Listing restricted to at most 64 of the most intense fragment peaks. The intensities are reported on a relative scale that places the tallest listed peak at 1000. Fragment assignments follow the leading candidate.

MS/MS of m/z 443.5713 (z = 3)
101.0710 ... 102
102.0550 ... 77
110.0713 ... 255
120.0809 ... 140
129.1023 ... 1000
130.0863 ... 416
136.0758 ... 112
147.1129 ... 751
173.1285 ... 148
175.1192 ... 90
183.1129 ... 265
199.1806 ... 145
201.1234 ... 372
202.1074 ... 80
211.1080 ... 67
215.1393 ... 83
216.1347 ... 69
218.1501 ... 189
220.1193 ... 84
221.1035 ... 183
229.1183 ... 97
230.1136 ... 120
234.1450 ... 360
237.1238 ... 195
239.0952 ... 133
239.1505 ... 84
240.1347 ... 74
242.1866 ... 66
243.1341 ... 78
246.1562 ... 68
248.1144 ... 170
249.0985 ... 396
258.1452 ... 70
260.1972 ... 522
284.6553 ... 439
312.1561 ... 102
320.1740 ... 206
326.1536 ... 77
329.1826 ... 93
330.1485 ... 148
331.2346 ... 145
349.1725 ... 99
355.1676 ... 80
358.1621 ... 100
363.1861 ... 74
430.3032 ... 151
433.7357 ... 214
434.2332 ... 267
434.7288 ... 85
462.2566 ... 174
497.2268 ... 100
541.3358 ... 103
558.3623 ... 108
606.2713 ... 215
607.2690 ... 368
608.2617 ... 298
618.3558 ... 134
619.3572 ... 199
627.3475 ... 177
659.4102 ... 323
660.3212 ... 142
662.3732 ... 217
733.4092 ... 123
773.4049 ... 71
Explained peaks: y1 +K (147.1129), y2 +S (234.1450), y3 +D (349.1725), y4 +L (462.2566), y6 +SI (662.3732), y7 +A (733.4092), b4 (497.2268), b8²⁺ (434.2332), y1-H2O (129.1023), y1-NH3 (130.0863), y2-H2O (216.1347), b3-NH3 (320.1740), internal-VAS-H2O (240.1347), internal-VAS (258.1452), imm. H (110.0713), b8²⁺ M+1 (434.7288)
Proposed sequence: HKAC[Carbamidomethyl]VASILDSK - 99%
Mass error: +0.2 ppm; Intensity explained: 35%; Backbone bonds with an ion: 7 of 11; Residues whose order the peaks leave open: H1-C4, S7-I8

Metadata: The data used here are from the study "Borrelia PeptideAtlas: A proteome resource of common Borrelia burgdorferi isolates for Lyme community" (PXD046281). The sample is from Borreliella burgdorferi. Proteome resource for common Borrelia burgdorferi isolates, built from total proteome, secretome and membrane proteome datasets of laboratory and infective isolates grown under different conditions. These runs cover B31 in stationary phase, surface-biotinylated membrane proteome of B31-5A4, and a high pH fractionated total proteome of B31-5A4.